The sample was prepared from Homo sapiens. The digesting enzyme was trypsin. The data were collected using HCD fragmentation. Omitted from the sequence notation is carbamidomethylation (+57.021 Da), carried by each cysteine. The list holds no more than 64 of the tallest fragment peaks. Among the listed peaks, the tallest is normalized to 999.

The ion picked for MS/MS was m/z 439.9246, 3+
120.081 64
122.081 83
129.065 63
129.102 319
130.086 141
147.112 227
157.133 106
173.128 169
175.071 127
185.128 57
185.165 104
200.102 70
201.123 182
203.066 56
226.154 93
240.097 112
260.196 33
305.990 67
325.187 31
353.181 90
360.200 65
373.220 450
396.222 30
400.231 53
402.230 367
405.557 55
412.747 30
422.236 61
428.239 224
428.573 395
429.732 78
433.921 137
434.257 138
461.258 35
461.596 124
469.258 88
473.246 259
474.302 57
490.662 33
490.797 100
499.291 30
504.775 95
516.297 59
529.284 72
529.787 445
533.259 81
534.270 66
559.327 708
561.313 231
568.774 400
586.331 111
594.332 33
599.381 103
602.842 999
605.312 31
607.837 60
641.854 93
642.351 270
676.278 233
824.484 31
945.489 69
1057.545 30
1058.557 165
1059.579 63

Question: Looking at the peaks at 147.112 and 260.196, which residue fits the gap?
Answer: The gap comes to 113.084. The residue that fits is leucine or isoleucine (L/I), residue mass 113.084.

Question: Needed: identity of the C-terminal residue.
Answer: It is lysine (K).

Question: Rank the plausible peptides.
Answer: LSHRPQPELLK
Probability correct: 0.99

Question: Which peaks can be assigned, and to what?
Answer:
  602.84 y10(2+)
  559.33 y9(2+)
  373.22 y9(3+)
  529.79 b9(2+)
  402.23 y10(3+)
  129.10 y1-18
  473.25 b8(2+)
  147.11 y1
  201.12 b2
  173.13 a2
  130.09 y1-17
  434.26 prec-18(3+)+i
  433.92 prec-18(3+)
  586.33 b10(2+)
  599.38 y5
  490.80 y8(2+)
  945.49 b8
  360.20 b6(2+)
  594.33 y10-17(2+)
  260.20 y2
  824.48 y7
  412.75 y7(2+)